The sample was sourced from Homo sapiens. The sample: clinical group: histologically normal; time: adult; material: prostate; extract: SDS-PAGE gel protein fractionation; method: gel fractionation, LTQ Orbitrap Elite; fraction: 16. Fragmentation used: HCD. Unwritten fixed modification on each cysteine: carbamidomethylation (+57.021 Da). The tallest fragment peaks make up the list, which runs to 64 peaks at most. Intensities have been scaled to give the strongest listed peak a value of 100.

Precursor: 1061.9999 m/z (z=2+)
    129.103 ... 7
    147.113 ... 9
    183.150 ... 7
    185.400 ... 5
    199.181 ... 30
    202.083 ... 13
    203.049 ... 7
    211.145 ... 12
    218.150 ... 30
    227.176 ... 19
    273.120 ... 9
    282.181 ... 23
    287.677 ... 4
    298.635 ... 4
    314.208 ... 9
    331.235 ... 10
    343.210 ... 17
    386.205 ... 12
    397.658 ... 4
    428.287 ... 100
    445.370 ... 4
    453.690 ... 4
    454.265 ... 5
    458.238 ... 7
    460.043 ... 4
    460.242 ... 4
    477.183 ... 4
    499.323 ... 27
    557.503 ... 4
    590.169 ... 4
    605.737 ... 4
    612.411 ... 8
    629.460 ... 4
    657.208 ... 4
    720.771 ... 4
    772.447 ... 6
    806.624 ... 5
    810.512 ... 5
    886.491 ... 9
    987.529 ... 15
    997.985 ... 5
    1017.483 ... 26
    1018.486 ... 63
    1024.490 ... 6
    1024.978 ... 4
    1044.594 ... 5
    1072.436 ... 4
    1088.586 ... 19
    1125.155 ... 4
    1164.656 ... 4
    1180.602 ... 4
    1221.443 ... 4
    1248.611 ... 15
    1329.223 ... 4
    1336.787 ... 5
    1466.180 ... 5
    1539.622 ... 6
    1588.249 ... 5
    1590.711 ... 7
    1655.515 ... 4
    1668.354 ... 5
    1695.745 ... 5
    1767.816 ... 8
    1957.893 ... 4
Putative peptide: [Acetyl]-M[Oxidation]NIVSNASCTTNCLAPLAK
Confidence: 99%
Mods: acetylation on the N-terminus and oxidation on M1; Elemental formula: C86H147N25O31S3; Share of listed intensity explained: 45%; Bonds covered: 11 of 18; Precursor neutral mass: 2121.985 Da; Stretches of unproven order: M1-S8
Peak labels:
    129.103 ... 7 <y1-H2O>
    147.113 ... 9 <y1>
    183.150 ... 7 <?>
    185.400 ... 5 <?>
    199.181 ... 30 <?>
    202.083 ... 13 <?>
    203.049 ... 7 <?>
    211.145 ... 12 <?>
    218.150 ... 30 <y2>
    227.176 ... 19 <?>
    273.120 ... 9 <internal SNA>
    282.181 ... 23 <internal LAP>
    287.677 ... 4 <?>
    298.635 ... 4 <?>
    314.208 ... 9 <y3-NH3>
    331.235 ... 10 <y3>
    343.210 ... 17 <?>
    386.205 ... 12 <?>
    397.658 ... 4 <?>
    428.287 ... 100 <y4>
    445.370 ... 4 <?>
    453.690 ... 4 <?>
    454.265 ... 5 <?>
    458.238 ... 7 <?>
    460.043 ... 4 <?>
    460.242 ... 4 <?>
    477.183 ... 4 <?>
    499.323 ... 27 <y5>
    557.503 ... 4 <?>
    590.169 ... 4 <?>
    605.737 ... 4 <?>
    612.411 ... 8 <y6>
    629.460 ... 4 <?>
    657.208 ... 4 <?>
    720.771 ... 4 <?>
    772.447 ... 6 <y7>
    806.624 ... 5 <?>
    810.512 ... 5 <?>
    886.491 ... 9 <y8>
    987.529 ... 15 <y9>
    997.985 ... 5 <?>
    1017.483 ... 26 <?>
    1018.486 ... 63 <?>
    1024.490 ... 6 <?>
    1024.978 ... 4 <?>
    1044.594 ... 5 <?>
    1072.436 ... 4 <?>
    1088.586 ... 19 <y10>
    1125.155 ... 4 <?>
    1164.656 ... 4 <?>
    1180.602 ... 4 <?>
    1221.443 ... 4 <?>
    1248.611 ... 15 <y11>
    1329.223 ... 4 <?>
    1336.787 ... 5 <?>
    1466.180 ... 5 <?>
    1539.622 ... 6 <?>
    1588.249 ... 5 <?>
    1590.711 ... 7 <y15-NH3>
    1655.515 ... 4 <?>
    1668.354 ... 5 <?>
    1695.745 ... 5 <b15>
    1767.816 ... 8 <?>
    1957.893 ... 4 <?>